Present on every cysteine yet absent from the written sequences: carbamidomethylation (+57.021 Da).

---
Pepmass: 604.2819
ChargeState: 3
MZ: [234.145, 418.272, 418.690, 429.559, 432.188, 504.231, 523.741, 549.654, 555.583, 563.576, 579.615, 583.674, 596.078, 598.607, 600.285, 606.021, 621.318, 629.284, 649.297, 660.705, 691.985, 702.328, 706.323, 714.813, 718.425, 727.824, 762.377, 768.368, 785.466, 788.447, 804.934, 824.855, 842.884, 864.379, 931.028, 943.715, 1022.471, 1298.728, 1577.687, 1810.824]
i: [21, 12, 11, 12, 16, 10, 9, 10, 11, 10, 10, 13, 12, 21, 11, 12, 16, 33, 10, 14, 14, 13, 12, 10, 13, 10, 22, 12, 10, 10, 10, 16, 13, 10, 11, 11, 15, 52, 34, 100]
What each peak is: y2 +SK at 234.145, y5 +HYD at 649.297, y6 +L at 762.377, y9++ +NHW at 600.285, y11++ +PD at 706.323, b8++ at 432.188, b13 at 1577.687, parent-NH3+++ at 598.607, parent at 1810.824
Possible peptides:
1. AGDRPDNHWLHYDSK (85%)
Modified residues: none
Elemental formula: C79H111N25O25
Error: +3.1 ppm
Matched intensity: 37%
Bond coverage: 6 of 14
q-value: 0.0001
Source protein: Proteasome activator complex subunit 4 (Psme4, Q5SSW2)
Location: 1240-1254
Species: Mus musculus
Termini: one end was not made by the enzyme

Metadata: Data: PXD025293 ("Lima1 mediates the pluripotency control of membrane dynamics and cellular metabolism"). Species of origin: Mus musculus. The digest was prepared with trypsin. Measured on timsTOF Pro. Fragment peaks have been charge-reduced to 1+ wherever their charge could be determined.